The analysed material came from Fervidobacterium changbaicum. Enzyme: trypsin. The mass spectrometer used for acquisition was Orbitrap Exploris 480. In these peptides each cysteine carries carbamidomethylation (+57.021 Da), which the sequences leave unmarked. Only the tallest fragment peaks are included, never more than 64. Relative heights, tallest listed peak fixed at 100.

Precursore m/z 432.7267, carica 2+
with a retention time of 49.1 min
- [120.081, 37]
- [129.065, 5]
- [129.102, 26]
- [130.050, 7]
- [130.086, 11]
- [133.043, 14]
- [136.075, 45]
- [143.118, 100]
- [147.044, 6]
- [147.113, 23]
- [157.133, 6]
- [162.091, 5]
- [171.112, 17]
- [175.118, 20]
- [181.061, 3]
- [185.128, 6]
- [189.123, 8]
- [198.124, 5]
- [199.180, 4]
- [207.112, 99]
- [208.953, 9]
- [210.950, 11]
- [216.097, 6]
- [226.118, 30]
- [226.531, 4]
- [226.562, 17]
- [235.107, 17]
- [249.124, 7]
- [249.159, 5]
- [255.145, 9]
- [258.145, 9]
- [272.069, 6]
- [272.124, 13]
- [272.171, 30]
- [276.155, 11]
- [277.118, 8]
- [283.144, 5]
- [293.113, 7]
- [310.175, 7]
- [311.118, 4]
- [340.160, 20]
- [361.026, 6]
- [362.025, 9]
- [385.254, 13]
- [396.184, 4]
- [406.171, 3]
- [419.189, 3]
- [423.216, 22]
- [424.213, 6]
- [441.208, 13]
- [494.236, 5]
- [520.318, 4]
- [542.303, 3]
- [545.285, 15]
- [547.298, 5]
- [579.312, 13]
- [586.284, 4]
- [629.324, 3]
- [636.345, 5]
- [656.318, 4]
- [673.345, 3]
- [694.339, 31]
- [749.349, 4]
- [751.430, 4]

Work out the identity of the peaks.
- a2, 143.12
- imm F, 120.08
- y6, 694.34
- y1-H2O, 129.10
- y1, 147.11
- b2, 171.11
- int. DGV, 272.12
- y5, 579.31
- y1-NH3, 130.09
- y2, 276.16
- a3, 258.15
- p-NH3^2, 424.21
- int. DGVF, 419.19

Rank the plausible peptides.
GLDGVFEK (95%)

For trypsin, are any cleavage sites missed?
No site was missed.

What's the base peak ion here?
The peak at m/z 143.118 comes from a2, that is, the first 2 residues (GL), charge 1+, minus CO.

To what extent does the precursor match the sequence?
From the calculated m/z, 432.7267, an error of 0.0 ppm follows.